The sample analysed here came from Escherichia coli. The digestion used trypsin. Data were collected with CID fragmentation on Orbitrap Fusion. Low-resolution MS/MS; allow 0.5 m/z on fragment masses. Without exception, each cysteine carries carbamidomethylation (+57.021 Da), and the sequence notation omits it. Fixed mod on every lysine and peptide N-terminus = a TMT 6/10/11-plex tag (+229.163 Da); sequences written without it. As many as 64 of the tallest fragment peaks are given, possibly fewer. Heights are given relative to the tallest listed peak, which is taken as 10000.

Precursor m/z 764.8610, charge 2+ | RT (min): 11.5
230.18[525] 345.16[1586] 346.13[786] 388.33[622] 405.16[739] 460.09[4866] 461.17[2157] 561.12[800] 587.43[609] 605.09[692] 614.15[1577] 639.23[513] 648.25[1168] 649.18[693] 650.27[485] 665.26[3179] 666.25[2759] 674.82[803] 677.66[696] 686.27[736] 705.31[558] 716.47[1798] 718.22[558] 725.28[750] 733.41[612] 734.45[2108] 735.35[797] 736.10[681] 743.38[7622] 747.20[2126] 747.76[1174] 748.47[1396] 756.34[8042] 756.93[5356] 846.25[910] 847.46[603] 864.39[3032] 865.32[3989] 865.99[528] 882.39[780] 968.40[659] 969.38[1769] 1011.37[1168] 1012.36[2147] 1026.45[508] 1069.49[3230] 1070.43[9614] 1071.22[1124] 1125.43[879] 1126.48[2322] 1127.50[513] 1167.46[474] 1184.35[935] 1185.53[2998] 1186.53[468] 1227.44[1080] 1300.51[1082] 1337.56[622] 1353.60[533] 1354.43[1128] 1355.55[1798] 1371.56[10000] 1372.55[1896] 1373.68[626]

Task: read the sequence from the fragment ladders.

In neutral form, the 2+ precursor at m/z 764.8610 has a mass of 1527.707 Da.

With water plus a proton (19.018) as the starting point, the y ladder from the C-terminus reads:
y? 665.26: +646.24 = a gap, not read here
y? 968.40: +303.14 = a gap that may be F + R, or M(+15.99) + R (this step gives no order)
y? 1069.49: +101.09 = T
y? 1184.35: +114.86 = D
Delta (MH+ - last y): 344.36 = D with the terminal +229.16

Series: b; read from: N-terminus; start: a proton (1.007):
b1 345.16: +344.15 = D with the terminal +229.16
b2 460.09: +114.93 = D
b3 561.12: +101.03 = T
b4 648.25: +87.13 = S
b6 864.39: +216.14 = a gap that may be D + T, or E + S (this step gives no order)
b7 1011.37: +146.98 = F
b8 1125.43: +114.06 = N
b10 1354.43: +229.00 = a gap that may be D + N, or Q + T (this step gives no order)
Last b -> MH+ - H2O (whole peptide): 156.27 = R

That gives DDTS<216.14>FN<229.00>R; these steps do not settle the rest.

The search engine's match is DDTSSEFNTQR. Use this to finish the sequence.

Gap 216.14 -> SE (216.075)
Gap 229.00 -> TQ (229.106)
Peptide mass: 1527.700 Da (calculated).

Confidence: almost certain
Assigned peaks: 345.16: b1; 460.09: b2; 561.12: b3; 648.25: b4; 665.26: y5; 846.25: b6-H2O; 864.39: b6; 968.40: y8; 1011.37: b7; 1069.49: y9; 1125.43: b8; 1167.46: y10-NH3; 1184.35: y10; 1337.56: b10-NH3; 1354.43: b10